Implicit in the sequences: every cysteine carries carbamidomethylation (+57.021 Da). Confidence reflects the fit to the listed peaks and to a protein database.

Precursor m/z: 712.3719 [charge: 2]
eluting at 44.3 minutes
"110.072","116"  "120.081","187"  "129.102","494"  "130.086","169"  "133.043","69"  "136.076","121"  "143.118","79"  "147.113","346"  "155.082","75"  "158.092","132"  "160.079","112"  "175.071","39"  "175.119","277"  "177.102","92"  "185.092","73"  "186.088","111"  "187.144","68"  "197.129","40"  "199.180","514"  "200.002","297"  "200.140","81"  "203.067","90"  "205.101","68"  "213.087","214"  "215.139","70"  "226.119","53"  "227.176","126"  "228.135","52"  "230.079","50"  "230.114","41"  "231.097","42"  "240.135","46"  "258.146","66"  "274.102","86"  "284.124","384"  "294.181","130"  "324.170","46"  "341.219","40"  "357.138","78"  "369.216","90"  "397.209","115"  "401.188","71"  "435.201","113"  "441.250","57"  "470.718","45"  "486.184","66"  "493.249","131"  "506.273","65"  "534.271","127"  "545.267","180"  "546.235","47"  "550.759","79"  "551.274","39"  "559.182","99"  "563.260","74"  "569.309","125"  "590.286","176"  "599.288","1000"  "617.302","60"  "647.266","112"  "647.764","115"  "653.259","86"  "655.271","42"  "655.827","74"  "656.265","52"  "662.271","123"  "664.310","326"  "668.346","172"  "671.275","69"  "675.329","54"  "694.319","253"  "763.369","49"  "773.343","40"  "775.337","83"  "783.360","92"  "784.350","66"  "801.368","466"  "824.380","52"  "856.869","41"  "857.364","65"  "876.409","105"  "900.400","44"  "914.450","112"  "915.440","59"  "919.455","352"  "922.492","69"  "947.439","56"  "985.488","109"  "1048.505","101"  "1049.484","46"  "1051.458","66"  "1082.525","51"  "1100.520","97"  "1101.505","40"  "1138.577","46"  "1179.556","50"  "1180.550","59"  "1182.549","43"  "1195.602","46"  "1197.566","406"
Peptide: LLPDALHTQCQK, probability 99%
Modifications: only the fixed ones
Mass error: +0.2 ppm
Bond coverage: 10 of 11
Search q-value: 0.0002
Stretches of unproven order: C10-Q11
Interpreted peaks:
  110.07 immonium H
  129.10 y1-H2O
  130.09 y1-NH3
  133.04 immonium C(cam)
  147.11 y1
  185.09 PD-CO internal
  199.18 a2
  213.09 PD internal
  227.18 b2
  230.11 TQ internal
  258.15 y2-NH3
  284.12 PDA internal
  397.21 LPDA internal
  401.19 y6(2+)
  435.20 y3
  493.25 y8(2+)
  534.27 PDALH internal
  546.24 y4-NH3
  550.76 y9(2+)
  563.26 y4
  590.29 y10-H2O(2+)
  599.29 y10(2+)
  655.83 y11(2+)
  664.31 y5
  783.36 y6-H2O
  801.37 y6
  914.45 y7
  985.49 y8
  1100.52 y9
  1179.56 y10-H2O
  1180.55 y10-NH3
  1197.57 y10

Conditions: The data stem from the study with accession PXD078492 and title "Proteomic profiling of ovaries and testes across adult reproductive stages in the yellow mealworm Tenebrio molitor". This one is from Tenebrio molitor. The study profiles the proteomes of adult yellow mealworm gonads to follow reproductive ageing. Ovaries and testes were taken from one eclosion cohort at 1, 20 and 50 days after eclosion: newly emerged adults, peak oviposition and post-peak. Sample conditions: material: ovary; time: 1 days post-eclosion. Proteins were proteolysed with trypsin. Run on Q Exactive HF, fragmented with HCD.